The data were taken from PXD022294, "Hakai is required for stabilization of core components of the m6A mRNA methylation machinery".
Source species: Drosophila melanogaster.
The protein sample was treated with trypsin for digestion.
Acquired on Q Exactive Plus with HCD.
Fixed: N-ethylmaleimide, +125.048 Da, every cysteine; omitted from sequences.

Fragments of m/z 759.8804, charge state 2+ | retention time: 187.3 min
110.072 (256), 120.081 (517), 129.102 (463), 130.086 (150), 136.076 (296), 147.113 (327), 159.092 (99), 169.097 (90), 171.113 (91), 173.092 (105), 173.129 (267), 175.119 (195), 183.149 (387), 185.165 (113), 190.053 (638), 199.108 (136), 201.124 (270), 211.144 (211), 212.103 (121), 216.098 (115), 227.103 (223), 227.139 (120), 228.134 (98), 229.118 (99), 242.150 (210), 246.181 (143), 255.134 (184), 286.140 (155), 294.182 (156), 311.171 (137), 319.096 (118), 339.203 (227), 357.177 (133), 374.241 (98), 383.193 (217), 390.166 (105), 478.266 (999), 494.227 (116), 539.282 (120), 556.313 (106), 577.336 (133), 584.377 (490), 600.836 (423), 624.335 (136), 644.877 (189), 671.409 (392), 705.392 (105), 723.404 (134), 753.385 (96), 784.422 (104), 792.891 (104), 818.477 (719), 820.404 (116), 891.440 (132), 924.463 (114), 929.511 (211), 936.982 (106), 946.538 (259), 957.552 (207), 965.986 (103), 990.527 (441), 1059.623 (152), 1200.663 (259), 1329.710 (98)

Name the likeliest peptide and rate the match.
* [Acetyl]-M[Oxidation]EPIGDLQVPSFK, probability 0.99

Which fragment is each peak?
y4 = 478.27, y7 = 818.48, b1 = 190.05, imm F = 120.08, y1-H2O = 129.10, y9 = 990.53, y11^2 = 600.84, y1 = 147.11, y11 = 1200.66, int PIGD = 383.19, y2 = 294.18, int IGD = 286.14, y1-NH3 = 130.09, int PIGDLQ = 624.34, y5 = 577.34, int DLQ = 357.18, b2 = 319.10, y6 = 705.39, y12 = 1329.71

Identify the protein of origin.
RNA helicase (fs(1)Yb, A0A075BHV8), residues 1 to 13 (not unique: other genes encoding it, 1).